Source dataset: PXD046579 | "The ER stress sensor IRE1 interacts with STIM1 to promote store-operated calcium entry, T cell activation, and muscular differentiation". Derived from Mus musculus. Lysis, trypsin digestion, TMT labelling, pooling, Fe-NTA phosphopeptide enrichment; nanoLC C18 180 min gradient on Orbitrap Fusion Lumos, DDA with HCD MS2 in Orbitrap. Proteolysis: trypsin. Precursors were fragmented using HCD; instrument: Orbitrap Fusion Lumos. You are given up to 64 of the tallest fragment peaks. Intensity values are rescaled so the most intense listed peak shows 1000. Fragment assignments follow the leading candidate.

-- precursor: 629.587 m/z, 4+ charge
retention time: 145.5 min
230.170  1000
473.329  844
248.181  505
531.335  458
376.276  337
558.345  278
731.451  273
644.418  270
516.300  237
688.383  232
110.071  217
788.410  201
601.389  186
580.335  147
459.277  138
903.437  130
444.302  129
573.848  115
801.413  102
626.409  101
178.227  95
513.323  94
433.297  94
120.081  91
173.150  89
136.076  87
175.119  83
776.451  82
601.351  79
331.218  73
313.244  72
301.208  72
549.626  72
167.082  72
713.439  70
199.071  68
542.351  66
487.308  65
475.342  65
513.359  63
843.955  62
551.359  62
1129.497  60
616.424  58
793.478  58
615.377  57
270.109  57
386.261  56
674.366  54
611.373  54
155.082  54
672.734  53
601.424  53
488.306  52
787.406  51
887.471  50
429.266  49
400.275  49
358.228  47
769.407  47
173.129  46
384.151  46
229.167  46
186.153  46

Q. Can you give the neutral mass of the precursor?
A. Neutral mass: 2514.319 Da; formula: (m/z − 1.00728) × 4.

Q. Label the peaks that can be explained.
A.
230.170 cleaved tag
331.218 b1
376.276 y1
444.302 b2
473.329 y2
513.323 b3-H2O
531.335 b3
573.848 y7^2
616.424 a4
626.409 b4-H2O
644.418 b4
688.383 y10^2
713.439 b5-H2O
731.451 b5
843.955 y13-H3PO4^2
887.471 y14-H3PO4^2

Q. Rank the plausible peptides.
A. [TMT6plex]-TLSISLS[Phospho]EDGGGGK[TMT6plex]SDPK[TMT6plex] (prob. 0.98)

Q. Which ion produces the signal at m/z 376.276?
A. Peak at m/z 376.276, assigned y1: the last residue (K), charge 1+.

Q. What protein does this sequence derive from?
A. Protein ITPRID2 (Itprid2, Q922B9), residues 324 to 341.

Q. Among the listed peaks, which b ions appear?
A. b1, b2, b3, b4 and b5.

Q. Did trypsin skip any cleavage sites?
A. The sequence shows 1: after K14.